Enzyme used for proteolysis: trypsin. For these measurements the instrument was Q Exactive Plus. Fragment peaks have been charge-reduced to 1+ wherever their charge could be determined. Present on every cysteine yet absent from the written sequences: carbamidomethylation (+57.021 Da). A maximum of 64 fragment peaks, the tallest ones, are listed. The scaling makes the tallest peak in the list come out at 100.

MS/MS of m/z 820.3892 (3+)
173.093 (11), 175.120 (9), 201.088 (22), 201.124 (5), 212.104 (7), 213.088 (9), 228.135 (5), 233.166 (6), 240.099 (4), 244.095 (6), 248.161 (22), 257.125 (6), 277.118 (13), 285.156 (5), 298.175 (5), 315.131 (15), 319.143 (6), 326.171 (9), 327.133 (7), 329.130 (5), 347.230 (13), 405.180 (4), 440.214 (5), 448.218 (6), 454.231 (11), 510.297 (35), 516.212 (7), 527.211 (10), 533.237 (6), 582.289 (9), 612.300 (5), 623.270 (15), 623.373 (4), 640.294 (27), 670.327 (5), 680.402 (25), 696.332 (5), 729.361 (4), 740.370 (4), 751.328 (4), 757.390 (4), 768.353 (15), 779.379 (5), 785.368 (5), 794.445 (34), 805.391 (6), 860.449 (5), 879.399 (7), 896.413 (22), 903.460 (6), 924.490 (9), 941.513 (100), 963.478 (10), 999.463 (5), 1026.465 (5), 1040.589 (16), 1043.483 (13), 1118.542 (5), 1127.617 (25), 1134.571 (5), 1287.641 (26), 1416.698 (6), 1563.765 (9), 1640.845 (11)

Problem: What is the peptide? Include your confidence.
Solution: AENPDIQQFECSVFNGIYVTK, probability 99%

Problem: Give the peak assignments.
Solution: {"y2 +TK": 248.16, "y3 +V": 347.23, "y4 +Y": 510.30, "y5 +I": 623.37, "y6 +G": 680.40, "y7 +N": 794.45, "y8 +F": 941.51, "y9 +V": 1040.59, "y10 +S": 1127.62, "y11 +C": 1287.64, "y12 +E": 1416.70, "y13 +F": 1563.77, "b2 +AE": 201.09, "b3 +N": 315.13, "b5 +PD": 527.21, "b6 +I": 640.29, "b7 +Q": 768.35, "b8 +Q": 896.41, "b9 +F": 1043.48, "y8-NH3": 924.49, "b6-NH3": 623.27, "b7-NH3": 751.33, "b8-NH3": 879.40, "b9-NH3": 1026.47, "a2": 173.09, "a6": 612.30, "int VT": 201.12, "int NP": 212.10, "int PD": 213.09, "int EN": 244.10, "int QQ": 257.13, "int FE": 277.12, "int NGI": 285.16, "int FNG": 319.14, "int PDI": 326.17, "int NPD": 327.13, "int QFE": 405.18, "int NPDI": 440.21, "int SVFN": 448.22, "int PDIQ": 454.23, "int QQFE": 533.24, "int PDIQQ": 582.29, "int PDIQQF": 729.36}

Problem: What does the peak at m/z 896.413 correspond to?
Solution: For m/z 896.413, the assignment is b8: the first 8 residues (AENPDIQQ), charge 1+.